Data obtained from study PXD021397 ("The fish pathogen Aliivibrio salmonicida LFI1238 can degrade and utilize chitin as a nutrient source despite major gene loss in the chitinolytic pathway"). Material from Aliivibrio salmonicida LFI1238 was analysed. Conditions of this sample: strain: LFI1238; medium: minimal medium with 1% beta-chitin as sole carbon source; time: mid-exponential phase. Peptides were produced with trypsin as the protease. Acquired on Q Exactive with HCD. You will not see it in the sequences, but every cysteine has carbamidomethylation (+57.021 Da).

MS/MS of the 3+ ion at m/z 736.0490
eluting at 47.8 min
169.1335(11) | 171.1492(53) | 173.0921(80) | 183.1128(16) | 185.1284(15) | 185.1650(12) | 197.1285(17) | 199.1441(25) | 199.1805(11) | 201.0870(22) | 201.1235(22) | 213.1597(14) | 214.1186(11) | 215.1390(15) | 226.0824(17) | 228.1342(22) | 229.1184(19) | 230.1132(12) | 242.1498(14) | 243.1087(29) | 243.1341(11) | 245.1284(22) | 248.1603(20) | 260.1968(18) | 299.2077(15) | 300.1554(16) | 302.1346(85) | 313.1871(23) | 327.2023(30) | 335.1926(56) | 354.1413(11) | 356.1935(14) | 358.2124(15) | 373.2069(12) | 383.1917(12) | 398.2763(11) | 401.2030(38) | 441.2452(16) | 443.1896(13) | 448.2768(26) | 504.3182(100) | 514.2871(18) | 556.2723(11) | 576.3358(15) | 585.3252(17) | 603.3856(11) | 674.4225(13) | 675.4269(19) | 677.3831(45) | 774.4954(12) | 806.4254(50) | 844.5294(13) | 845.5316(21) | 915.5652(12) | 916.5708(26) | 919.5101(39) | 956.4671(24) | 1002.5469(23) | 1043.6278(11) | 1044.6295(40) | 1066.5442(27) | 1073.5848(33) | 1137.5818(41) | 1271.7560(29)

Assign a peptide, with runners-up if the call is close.
TAEVLAENQLAM[+15.9949]LETQISTK - confident, 99%

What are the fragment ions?
173.0921  b2
248.1603  y2
300.1554  int AEV
302.1346  b3
313.1871  int QLA
335.1926  y3
356.1935  int NQL
373.2069  a4
383.1917  b4-H2O
401.2030  b4
443.1896  int AENQ
448.2768  y4
514.2871  b5
576.3358  y5
585.3252  b6
677.3831  y6
806.4254  y7
919.5101  y8
956.4671  b9
1002.5469  y9-CH4SO
1066.5442  y9
1073.5848  y10-CH4SO
1137.5818  y10

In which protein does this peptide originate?
Membrane protein (VSAL_I3051, B6EHF6), residues 45 to 64.

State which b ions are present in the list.
b2, b3, b4, b5, b6 and b9.

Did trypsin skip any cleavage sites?
No.

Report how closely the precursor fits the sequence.
Against the calculated m/z of 736.0472, the error is +2.4 ppm.